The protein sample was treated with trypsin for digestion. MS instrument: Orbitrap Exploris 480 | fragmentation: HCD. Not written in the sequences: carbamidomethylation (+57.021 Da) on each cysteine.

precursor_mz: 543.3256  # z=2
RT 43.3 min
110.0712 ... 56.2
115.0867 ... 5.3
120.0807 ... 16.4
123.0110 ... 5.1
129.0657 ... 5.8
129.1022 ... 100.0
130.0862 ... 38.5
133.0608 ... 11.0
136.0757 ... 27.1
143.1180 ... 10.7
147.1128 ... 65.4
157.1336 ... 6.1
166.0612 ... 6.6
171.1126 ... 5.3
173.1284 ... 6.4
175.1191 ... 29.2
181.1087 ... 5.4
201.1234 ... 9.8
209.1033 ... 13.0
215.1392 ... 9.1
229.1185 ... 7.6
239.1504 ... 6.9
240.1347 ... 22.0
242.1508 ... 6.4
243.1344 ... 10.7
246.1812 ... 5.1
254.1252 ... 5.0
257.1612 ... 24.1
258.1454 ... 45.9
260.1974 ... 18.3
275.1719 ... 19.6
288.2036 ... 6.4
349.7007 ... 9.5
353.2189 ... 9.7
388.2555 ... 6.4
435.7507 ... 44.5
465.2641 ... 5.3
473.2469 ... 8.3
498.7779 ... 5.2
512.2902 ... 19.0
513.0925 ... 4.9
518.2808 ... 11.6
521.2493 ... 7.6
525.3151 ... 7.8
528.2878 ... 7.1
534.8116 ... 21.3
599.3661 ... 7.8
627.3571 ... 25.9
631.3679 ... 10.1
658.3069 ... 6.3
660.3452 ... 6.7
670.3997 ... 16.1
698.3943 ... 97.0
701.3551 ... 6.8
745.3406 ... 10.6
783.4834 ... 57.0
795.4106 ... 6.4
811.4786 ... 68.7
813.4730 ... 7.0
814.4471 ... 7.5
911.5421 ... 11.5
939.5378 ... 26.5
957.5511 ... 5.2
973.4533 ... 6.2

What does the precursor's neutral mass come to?
By the relation M = (m/z − 1.00728) × 2, M is 1084.637 Da.

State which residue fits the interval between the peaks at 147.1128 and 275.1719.
With a residue mass of 128.0586, glutamine (Q) matches the gap of 128.0591.

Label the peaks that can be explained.
y1+	147.11
y2+	275.17
y3+	388.26
b5+	528.29
b6+	627.36
b7+	698.39
b7++	349.70
b8+	811.48
b9+	939.54
y1-H2O+	129.10
y1-NH3+	130.09
y2-H2O+	257.16
y2-NH3+	258.15
b2-NH3+	254.13
a6+	599.37
a7+	670.40
a8+	783.48
a9+	911.54
parent-NH3++	534.81

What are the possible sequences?
NRGLSVAIQK
Certainty: very high

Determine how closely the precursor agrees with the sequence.
Since the calculated m/z is 543.3249, the error works out to +1.2 ppm.